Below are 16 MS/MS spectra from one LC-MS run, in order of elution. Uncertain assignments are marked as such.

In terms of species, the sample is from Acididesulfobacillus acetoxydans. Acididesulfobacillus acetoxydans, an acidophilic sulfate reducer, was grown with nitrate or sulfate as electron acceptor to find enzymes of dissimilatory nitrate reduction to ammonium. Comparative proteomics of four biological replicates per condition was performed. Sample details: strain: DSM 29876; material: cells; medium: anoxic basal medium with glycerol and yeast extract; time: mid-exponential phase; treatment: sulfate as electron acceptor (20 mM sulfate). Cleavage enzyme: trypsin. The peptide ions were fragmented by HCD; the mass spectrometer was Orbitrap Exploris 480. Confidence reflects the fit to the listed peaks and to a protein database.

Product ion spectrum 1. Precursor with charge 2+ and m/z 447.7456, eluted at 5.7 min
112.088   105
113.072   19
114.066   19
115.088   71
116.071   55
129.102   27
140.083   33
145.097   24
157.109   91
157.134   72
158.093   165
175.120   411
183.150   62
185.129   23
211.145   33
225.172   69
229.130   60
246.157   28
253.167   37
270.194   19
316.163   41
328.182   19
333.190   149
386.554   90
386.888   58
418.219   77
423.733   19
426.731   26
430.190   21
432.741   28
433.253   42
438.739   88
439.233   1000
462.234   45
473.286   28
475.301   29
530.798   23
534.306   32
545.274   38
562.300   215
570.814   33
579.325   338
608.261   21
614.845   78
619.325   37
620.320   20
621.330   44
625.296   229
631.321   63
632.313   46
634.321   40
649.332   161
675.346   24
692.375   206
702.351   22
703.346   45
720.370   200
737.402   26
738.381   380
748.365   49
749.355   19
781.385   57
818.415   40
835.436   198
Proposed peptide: RLYESAR (0.99)
Monoisotopic mass: 893.4719 Da
Precursor error: +5.3 ppm
Bond coverage: 6 of 6
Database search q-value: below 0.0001
Protein: Branched-chain-amino-acid aminotransferase (ilvE, A0A8S0WG78)
Peak assignments:
mz,ion
175.120,y1+
246.157,y2+
333.190,y3+
462.234,y4+
625.296,y5+
738.381,y6+
270.194,b2+
433.253,b3+
562.300,b4+
649.332,b5+
720.370,b6+
157.109,y1-H2O+
158.093,y1-NH3+
229.130,y2-NH3+
316.163,y3-NH3+
253.167,b2-NH3+
545.274,b4-NH3+
631.321,b5-H2O+
703.346,b6-NH3+
534.306,a4+
692.375,a6+
438.739,precursor-H2O++
439.233,precursor-NH3++
112.088,immonium R-NH3

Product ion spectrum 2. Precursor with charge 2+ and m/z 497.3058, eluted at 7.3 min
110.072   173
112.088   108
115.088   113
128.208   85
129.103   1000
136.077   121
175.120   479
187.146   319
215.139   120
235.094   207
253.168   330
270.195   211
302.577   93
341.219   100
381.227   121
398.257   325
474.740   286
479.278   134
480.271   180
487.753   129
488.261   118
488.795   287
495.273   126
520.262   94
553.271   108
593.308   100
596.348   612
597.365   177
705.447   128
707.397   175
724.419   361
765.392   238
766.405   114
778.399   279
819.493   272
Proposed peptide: LRQPPLNR (0.99)
Monoisotopic mass: 992.5879 Da
Precursor error: +9.1 ppm
Bond coverage: 4 of 7
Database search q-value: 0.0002
Protein: DUF4115 domain-containing protein (DEACI_2583, A0A8S0W8S8)
Peak assignments:
mz,ion
175.120,y1+
724.419,y6+
270.195,b2+
398.257,b3+
705.447,b6+
819.493,b7+
707.397,y6-NH3+
253.168,b2-NH3+
381.227,b3-NH3+
488.795,precursor-NH3++
479.278,int RQPP
112.088,immonium R-NH3

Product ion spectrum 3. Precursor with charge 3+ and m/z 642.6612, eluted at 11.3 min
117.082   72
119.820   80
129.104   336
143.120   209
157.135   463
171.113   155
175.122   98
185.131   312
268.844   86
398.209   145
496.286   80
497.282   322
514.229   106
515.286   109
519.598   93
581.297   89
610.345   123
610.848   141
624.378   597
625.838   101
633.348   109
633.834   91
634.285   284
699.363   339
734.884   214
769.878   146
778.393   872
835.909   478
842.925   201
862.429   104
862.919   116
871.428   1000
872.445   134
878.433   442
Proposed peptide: ALADSAFETAHHRKESR (0.90)
Monoisotopic mass: 1924.9504 Da
Precursor error: +5.9 ppm
Bond coverage: 7 of 16
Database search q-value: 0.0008
Protein: Selenate reductase, YgfK subunit (DEACI_0297, A0A8S0Y4I8)
Peak assignments:
mz,ion
175.122,y1+
625.838,y10++
699.363,y11++
734.884,y12++
778.393,y13++
835.909,y14++
871.428,y15++
185.131,b2+
398.209,y6-NH3++
769.878,y13-NH3++
862.429,y15-H2O++
862.919,y15-NH3++
157.135,a2+

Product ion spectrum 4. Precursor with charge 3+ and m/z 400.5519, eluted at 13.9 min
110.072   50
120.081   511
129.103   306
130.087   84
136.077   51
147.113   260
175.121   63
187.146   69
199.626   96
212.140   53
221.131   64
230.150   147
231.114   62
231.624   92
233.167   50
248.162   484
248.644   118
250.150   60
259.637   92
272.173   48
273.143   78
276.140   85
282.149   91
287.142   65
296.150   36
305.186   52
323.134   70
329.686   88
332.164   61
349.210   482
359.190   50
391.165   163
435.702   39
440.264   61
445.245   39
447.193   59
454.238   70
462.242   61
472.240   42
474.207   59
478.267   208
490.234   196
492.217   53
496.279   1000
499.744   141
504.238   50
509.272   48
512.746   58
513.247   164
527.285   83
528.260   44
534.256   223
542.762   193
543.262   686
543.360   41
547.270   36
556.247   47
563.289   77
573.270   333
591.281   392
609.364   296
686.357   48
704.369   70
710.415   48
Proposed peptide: LPLVDATEGER (0.80)
Peak assignments:
mz,ion
175.121,y1+
490.234,y4+
591.281,y5+
609.364,b6+
710.415,b7+
287.142,y2-NH3+
573.270,y5-H2O+

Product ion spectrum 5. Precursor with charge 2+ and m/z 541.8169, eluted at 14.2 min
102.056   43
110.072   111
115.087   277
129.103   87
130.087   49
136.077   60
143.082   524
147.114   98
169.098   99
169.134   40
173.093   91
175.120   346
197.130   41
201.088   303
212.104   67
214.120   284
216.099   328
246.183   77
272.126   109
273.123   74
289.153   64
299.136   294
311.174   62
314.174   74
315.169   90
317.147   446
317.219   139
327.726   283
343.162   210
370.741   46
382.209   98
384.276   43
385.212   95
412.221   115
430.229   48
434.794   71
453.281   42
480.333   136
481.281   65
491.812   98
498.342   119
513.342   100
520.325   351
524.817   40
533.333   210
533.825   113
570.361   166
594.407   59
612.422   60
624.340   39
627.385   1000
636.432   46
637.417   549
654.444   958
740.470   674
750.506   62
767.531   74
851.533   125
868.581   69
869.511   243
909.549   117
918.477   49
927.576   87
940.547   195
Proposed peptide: AAAELGGPVAVK (0.99)
Monoisotopic mass: 1081.6132 Da
Precursor error: +5.6 ppm
Bond coverage: 9 of 11
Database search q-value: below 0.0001
Protein: Succinate-CoA ligase (ADP-forming) (DEACI_2821, A0A8S0X6C8)
Peak assignments:
mz,ion
147.114,y1+
246.183,y2+
317.219,y3+
513.342,y5+
570.361,y6+
627.385,y7+
740.470,y8+
370.741,y8++
869.511,y9+
940.547,y10+
143.082,b2+
214.120,b3+
343.162,b4+
129.103,y1-H2O+
130.087,y1-NH3+
115.087,a2+
315.169,a4+
212.104,int GGP
272.126,int AAE
311.174,int GGPV
314.174,int AEL
385.212,int AAEL
102.056,immonium E
Probable co-eluting peptide: TNTIPLIRR, 2+, precursor 542.34. Ions: y1+ 175.120, b2+ 216.099, b3+ 317.147, b4+ 430.229, y5+ 654.444, y6+ 767.531, y7+ 868.581, b8+ 909.549

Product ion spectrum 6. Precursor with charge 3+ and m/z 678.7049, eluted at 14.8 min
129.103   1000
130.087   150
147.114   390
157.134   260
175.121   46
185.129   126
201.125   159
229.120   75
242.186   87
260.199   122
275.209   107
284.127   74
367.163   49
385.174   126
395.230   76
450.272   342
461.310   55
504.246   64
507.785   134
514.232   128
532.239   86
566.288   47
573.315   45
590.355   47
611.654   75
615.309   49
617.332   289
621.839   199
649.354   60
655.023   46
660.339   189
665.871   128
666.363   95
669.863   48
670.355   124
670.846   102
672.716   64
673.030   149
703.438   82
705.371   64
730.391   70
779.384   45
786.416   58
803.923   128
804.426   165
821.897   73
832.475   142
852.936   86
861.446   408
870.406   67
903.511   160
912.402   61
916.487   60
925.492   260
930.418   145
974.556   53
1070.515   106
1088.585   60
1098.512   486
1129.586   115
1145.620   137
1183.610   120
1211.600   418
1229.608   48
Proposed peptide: ALKDFEGKGNAAELESVKK (0.99)
Monoisotopic mass: 2033.0793 Da
Precursor error: +6.7 ppm
Bond coverage: 16 of 18
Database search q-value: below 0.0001
Protein: Chaperone protein DnaK (dnaK, A0A8S0WDN3)
Peak assignments:
mz,ion
147.114,y1+
275.209,y2+
461.310,y4+
590.355,y5+
703.438,y6+
832.475,y7+
903.511,y8+
974.556,y9+
1088.585,y10+
1145.620,y11+
573.315,y11++
665.871,y13++
730.391,y14++
803.923,y15++
861.446,y16++
925.492,y17++
617.332,y17+++
655.023,y18+++
185.129,b2+
566.288,b11++
129.103,y1-H2O+
130.087,y1-NH3+
852.936,y16-NH3++
916.487,y17-H2O++
157.134,a2+
673.030,precursor-NH3+++
804.426,y15++ iso1
Probable co-eluting peptide: DIDDVRESPALK, 2+, precursor 679.36. Ions: b2+ 229.120, y2+ 260.199, b8+ 930.418, b10+ 1098.512, y10+ 1129.586, b11+ 1211.600

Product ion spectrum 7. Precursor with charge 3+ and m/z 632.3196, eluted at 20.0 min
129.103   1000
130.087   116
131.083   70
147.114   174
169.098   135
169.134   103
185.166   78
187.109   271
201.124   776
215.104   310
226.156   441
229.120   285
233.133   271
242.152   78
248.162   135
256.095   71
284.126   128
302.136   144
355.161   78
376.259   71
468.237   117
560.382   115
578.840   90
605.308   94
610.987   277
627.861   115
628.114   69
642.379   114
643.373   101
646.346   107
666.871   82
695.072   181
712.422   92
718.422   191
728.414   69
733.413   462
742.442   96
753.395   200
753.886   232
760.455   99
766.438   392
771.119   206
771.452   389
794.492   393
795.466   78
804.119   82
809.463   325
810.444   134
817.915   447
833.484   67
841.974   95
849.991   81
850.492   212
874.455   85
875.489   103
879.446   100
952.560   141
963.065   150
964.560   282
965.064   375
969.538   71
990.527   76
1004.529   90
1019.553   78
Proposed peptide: M[Oxidation]IEDVLKDSEERMRK (0.90)
Monoisotopic mass: 1893.9288 Da
Precursor error: +4.3 ppm
Bond coverage: 6 of 14
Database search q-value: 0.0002
Protein: Ribosome-recycling factor (frr, A0A8S0WHA8)
Peak assignments:
mz,ion
147.114,y1+
468.237,y7++
646.346,y10++
753.395,y12++
817.915,y13++
874.455,y14++
129.103,y1-H2O+
130.087,y1-NH3+
233.133,a2+
610.987,precursor-CH4SO+++

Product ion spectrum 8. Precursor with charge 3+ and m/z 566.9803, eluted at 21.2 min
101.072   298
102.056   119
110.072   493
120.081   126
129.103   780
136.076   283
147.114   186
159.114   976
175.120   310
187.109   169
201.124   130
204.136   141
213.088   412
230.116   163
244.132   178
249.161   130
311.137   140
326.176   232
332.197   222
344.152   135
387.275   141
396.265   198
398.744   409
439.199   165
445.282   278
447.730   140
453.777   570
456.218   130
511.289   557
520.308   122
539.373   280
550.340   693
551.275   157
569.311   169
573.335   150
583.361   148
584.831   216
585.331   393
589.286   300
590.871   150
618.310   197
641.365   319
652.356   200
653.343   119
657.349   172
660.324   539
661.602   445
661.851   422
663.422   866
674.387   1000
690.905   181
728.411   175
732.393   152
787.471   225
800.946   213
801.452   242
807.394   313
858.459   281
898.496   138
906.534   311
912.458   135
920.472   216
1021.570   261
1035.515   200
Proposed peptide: QAQQLTNQITQLQGK (0.99)
Monoisotopic mass: 1697.9060 Da
Precursor error: +7.7 ppm
Bond coverage: 9 of 14
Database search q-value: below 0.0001
Protein: FlxA-like protein (DEACI_2792, A0A8S0Y4X2)
Peak assignments:
mz,ion
147.114,y1+
204.136,y2+
332.197,y3+
445.282,y4+
573.335,y5+
674.387,y6+
787.471,y7+
456.218,b4+
569.311,b5+
912.458,b8+
129.103,y1-H2O+
187.109,y2-NH3+
657.349,y6-NH3+
898.496,y8-NH3+
311.137,b3-NH3+
439.199,b4-NH3+
652.356,b6-H2O+
101.072,a1+
Probable co-eluting peptide: LDDKLYLVR, 2+, precursor 567.83. Ions: y1+ 175.120, y3+ 387.275, y4+ 550.340, b5+ 585.331, y5+ 663.422, y8+ 1021.570

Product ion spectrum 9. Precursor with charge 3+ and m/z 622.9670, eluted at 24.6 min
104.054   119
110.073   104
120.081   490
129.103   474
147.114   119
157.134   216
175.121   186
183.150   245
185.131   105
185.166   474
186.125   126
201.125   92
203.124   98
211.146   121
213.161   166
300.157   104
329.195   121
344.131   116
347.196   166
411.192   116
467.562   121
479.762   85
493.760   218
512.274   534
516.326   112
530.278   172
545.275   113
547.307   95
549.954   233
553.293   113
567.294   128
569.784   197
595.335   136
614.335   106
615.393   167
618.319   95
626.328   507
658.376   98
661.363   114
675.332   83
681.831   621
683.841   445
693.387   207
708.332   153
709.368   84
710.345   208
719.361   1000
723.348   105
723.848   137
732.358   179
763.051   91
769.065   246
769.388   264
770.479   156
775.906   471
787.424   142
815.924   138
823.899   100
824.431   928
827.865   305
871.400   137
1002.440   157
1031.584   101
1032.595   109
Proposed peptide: VLDAIESHMYYSEPGR (0.90)
Monoisotopic mass: 1865.8618 Da
Precursor error: +9.3 ppm
Bond coverage: 7 of 15
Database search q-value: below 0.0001
Protein: HD/PDEase domain protein (DEACI_2523, A0A8S0VXF6)
Peak assignments:
mz,ion
175.121,y1+
329.195,y3+
545.275,y5+
708.332,y6+
871.400,y7+
1002.440,y8+
827.865,y14++
213.161,b2+
185.166,a2+
104.054,immonium M
110.073,immonium H

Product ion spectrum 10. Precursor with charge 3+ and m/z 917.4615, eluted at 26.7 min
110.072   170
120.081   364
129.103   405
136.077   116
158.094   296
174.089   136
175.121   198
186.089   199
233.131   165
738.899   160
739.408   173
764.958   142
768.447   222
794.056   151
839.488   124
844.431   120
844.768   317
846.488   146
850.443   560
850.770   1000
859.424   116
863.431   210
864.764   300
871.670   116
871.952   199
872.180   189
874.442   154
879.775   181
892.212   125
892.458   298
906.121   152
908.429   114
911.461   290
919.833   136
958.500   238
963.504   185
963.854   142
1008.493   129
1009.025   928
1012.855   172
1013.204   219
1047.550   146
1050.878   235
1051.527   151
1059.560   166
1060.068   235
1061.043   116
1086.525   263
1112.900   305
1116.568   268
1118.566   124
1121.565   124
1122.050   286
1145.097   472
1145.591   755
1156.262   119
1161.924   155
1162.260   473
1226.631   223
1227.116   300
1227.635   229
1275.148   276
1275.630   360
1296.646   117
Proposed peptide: NSPYGNTPTLNDFGRDLTVQAKEGR (0.90)
Monoisotopic mass: 2749.3420 Da
Precursor error: +7.5 ppm
Bond coverage: 8 of 24
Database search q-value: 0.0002
Protein: ATP-dependent Clp protease ATP-binding subunit signature (DEACI_0692, A0A8S0VVS2)
Peak assignments:
mz,ion
175.121,y1+
738.899,y13++
1009.025,y18++
1059.560,y19++
1116.568,y20++
1145.097,y21++
1226.631,y22++
1275.148,y23++
158.094,y1-NH3+
844.431,y15-H2O++
174.089,a2+
911.461,precursor-H2O+++
120.081,immonium F
136.077,immonium Y
1060.068,y19++ iso1
1145.591,y21++ iso1

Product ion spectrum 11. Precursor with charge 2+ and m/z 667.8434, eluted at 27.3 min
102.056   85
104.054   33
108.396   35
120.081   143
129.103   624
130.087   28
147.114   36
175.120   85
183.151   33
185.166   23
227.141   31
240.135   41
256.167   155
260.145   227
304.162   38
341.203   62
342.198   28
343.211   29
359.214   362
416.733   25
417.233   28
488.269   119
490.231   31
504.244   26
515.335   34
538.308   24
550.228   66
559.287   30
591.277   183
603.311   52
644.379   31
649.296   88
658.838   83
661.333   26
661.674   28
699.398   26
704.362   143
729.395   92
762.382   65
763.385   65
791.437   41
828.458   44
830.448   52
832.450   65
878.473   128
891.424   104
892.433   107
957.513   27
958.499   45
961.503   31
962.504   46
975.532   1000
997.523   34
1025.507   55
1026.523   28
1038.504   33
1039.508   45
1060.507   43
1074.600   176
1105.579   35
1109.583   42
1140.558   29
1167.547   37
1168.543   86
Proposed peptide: QTFQNIIDEAR (0.90)
Monoisotopic mass: 1333.6626 Da
Precursor error: +7.2 ppm
Bond coverage: 6 of 10
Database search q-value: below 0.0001
Protein: UPF0251 protein DEACI_1021 (DEACI_1021, A0A8S0W262)
Peak assignments:
mz,ion
175.120,y1+
490.231,y4+
603.311,y5+
830.448,y7+
958.499,y8+
1105.579,y9+
658.838,precursor-H2O++
102.056,immonium E
120.081,immonium F
Probable co-eluting peptide: RYDDVLEFEKLSAEER, 3+, precursor 667.00. Ions: y2+ 304.162, y4+ 504.244, b4+ 550.228, y5+ 591.277, b5+ 649.296, y6+ 704.362, b6+ 762.382, b7+ 891.424, y8+ 961.503, b8+ 1038.504, b9+ 1167.547

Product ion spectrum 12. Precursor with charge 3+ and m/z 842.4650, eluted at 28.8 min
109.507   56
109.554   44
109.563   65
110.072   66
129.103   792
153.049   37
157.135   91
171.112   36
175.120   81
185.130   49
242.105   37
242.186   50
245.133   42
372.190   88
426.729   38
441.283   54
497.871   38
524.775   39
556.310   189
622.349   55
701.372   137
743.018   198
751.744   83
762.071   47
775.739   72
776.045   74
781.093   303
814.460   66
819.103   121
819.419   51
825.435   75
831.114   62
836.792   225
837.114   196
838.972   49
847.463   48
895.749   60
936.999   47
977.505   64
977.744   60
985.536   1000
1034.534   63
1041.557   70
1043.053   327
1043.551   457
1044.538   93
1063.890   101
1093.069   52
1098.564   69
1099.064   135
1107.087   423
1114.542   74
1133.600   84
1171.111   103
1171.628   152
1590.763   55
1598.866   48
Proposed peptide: ALKQDPAQAERIYNLIALNGGNR (0.90)
Monoisotopic mass: 2524.3510 Da
Precursor error: +8.8 ppm
Bond coverage: 9 of 22
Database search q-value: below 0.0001
Protein: Mycofactocin maturase MftC (DEACI_2419, A0A8S0WYZ7)
Peak assignments:
mz,ion
175.120,y1+
701.372,y7+
814.460,y8+
936.999,y17++
985.536,y18++
1043.053,y19++
1107.087,y20++
1171.111,y21++
185.130,b2+
441.283,b4+
556.310,b5+
426.729,b8++
1098.564,y20-NH3++
1034.534,b10-H2O+
847.463,b15-H2O++
157.135,a2+
836.792,precursor-NH3+++
242.186,int LK
372.190,int KQD
1043.551,y19++ iso1
1099.064,y20-NH3++ iso1

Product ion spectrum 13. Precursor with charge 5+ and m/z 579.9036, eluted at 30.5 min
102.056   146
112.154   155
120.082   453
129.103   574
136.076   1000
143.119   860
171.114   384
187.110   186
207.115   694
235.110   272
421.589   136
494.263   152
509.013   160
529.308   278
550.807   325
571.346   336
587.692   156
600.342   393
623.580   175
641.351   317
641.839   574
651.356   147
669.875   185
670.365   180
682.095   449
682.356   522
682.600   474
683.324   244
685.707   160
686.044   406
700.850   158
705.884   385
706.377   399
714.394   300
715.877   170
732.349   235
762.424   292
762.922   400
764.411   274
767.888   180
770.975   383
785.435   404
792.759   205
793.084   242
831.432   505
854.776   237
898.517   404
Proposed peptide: VAYADMSNHSRQPLQWLLANAPKER (0.90)
Monoisotopic mass: 2894.4610 Da
Precursor error: +7.1 ppm
Bond coverage: 8 of 24
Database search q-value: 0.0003
Protein: Carbon monoxide dehydrogenase (DEACI_1092, A0A8S0W798)
Peak assignments:
mz,ion
529.308,y4+
600.342,y5+
714.394,y6+
785.435,y7+
898.517,y8+
792.759,y20+++
854.776,y22+++
171.114,b2+
143.119,a2+
102.056,immonium E
136.076,immonium Y

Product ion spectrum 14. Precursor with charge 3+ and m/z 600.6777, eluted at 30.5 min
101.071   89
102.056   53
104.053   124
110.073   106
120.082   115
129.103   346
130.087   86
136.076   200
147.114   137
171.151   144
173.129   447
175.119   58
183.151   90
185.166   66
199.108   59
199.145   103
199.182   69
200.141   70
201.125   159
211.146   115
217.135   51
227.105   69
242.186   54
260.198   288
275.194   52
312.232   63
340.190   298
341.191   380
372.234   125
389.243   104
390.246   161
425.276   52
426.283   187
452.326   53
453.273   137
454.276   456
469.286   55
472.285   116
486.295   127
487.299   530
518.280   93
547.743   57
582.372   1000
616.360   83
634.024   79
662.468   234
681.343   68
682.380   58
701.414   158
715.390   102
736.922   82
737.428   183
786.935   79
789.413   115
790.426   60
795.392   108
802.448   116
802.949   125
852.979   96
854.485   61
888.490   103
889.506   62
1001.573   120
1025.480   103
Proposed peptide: KLLPPIITENYGQWK (0.90)
Monoisotopic mass: 1798.9982 Da
Precursor error: +7.3 ppm
Bond coverage: 9 of 14
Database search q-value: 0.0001
Protein: Sulfite reductase (NADPH) (DEACI_0669, A0A8S0X3E4)
Peak assignments:
mz,ion
147.114,y1+
518.280,y4+
681.343,y5+
795.392,y6+
1025.480,y8+
242.186,b2+
452.326,b4+
275.194,b5++
662.468,b6+
129.103,y1-H2O+
130.087,y1-NH3+
101.071,immonium Q
102.056,immonium E
136.076,immonium Y

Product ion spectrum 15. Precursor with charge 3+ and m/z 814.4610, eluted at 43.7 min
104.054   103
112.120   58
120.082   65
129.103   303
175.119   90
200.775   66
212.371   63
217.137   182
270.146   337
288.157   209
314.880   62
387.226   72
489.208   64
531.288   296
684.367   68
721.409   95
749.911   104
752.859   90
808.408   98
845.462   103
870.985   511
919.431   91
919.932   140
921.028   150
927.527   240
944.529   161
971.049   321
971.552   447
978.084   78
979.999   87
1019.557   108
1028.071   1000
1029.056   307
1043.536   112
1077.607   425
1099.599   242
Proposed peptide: SSLVNSLLGEERVIVSNIPGTTR (0.90)
Monoisotopic mass: 2440.3286 Da
Precursor error: +13.4 ppm
Bond coverage: 10 of 22
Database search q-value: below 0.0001
Protein: GTPase Der (der, A0A8S0W3V3)
Peak assignments:
mz,ion
175.119,y1+
531.288,y5+
845.462,y8+
944.529,y9+
721.409,y13++
870.985,y16++
927.527,y17++
971.049,y18++
1028.071,y19++
1077.607,y20++
288.157,b3+
387.226,b4+
1019.557,y19-NH3++
270.146,b3-H2O+
684.367,b7-NH3+
971.552,y18++ iso1

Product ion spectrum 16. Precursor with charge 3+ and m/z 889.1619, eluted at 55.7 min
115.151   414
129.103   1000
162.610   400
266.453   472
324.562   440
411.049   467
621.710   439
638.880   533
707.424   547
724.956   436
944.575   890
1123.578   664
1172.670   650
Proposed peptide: IRIFTLAEVEKIEGAEGDFTVTVK (0.60)
Peak assignments:
mz,ion
1123.578,y11+
944.575,b8+
1172.670,b10+
707.424,b12++
129.103,y1-H2O+